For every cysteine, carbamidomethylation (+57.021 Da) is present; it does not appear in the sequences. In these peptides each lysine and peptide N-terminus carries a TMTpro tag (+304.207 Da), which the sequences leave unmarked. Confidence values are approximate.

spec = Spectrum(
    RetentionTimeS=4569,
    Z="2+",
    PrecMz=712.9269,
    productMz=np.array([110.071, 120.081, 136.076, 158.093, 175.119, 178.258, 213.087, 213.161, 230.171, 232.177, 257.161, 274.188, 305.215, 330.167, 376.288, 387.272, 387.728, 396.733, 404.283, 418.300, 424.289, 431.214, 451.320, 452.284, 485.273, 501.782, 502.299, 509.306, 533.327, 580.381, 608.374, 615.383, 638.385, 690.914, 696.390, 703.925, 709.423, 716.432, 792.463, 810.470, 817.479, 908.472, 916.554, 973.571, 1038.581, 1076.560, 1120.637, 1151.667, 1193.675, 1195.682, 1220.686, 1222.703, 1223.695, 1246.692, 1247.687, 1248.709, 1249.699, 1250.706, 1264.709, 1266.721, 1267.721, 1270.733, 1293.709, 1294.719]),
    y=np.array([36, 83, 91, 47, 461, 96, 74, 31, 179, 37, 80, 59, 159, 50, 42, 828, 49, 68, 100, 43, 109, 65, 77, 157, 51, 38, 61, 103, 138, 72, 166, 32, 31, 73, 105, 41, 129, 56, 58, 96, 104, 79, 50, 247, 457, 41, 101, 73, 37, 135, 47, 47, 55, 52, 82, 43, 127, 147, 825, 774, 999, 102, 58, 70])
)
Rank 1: FRTTIDVIR [60%]; FRTTDIVIR [15%]
The peaks leave doubt about the order of one residue pair.
What each peak is for the leading candidate:
120.081  imm(F)
158.093  y1-NH3
175.119  y1
305.215  intact tag
330.167  internal TID
387.272  y3
396.733  b4-H2O²⁺
424.289  a1
431.214  internal TTID
452.284  b1
485.273  y4-NH3
502.299  y4
615.383  y5
703.925  precursor-H2O²⁺
716.432  y6
792.463  b4-H2O
810.470  b4
817.479  y7
973.571  y8
1038.581  b6
1120.637  b7-NH3

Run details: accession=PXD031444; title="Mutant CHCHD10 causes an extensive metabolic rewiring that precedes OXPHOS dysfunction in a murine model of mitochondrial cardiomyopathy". Biological source: Mus musculus. Recorded for this sample: material: heart. Protein digestion was performed with trypsin. How were the spectra acquired? On Orbitrap Fusion Lumos, using HCD.